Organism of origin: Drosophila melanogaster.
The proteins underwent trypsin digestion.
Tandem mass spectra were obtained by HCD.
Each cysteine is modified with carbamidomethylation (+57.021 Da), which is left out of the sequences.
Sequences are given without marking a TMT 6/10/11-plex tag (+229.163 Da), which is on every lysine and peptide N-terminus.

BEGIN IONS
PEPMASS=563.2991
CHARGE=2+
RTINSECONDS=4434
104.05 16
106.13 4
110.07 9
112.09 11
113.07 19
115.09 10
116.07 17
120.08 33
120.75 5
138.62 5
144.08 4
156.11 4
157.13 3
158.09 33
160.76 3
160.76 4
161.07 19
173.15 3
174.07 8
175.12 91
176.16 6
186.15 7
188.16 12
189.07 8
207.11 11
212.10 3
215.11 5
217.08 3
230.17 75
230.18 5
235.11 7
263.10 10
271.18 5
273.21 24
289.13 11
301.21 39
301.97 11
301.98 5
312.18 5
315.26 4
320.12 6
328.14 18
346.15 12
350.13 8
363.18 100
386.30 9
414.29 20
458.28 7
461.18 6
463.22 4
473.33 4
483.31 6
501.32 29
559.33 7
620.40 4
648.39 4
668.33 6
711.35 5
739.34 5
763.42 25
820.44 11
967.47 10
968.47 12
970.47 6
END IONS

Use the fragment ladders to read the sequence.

The precursor at m/z 563.2991, charge 2+, has a neutral mass of 1124.584 Da.

Beginning at a proton (1.007), read the b ions from the N-terminus:
b1 301.21: +300.20 = A with the terminal +229.16
b2 414.29: +113.08 = L/I
b3 501.32: +87.03 = S
b4 648.39: +147.07 = F
b5 763.42: +115.03 = D
b6 820.44: +57.02 = G
Remaining mass between the last b ion and MH+ - H2O: 287.14 = a gap, perhaps M + R, or T + W

So far the sequence reads ALSFDG[gap 287.14], with masses in place of the unread parts. Any L could be I.

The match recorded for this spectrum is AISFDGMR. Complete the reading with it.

The gap of 287.14 is MR, calculated 287.142.
The whole peptide comes to 1124.585 Da, against 1124.584 measured.

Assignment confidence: 0.99
Annotation:
M immonium	104.05
R-NH3 immonium	112.09
F immonium	120.08
y1-NH3+	158.09
internal GM-CO	161.07
y1+	175.12
internal GM	189.07
internal SF-CO	207.11
cleaved tag	230.17
internal SF	235.11
internal FD	263.10
a1+	273.21
y2-NH3+	289.13
b1+	301.21
internal FDG	320.12
y3-NH3+	346.15
internal SFD	350.13
y3+	363.18
a2+	386.30
b2+	414.29
y4-NH3+	461.18
internal ISFD	463.22
a3+	473.33
b3-H2O+	483.31
b3+	501.32
a4+	620.40
b4+	648.39
b5+	763.42
b6+	820.44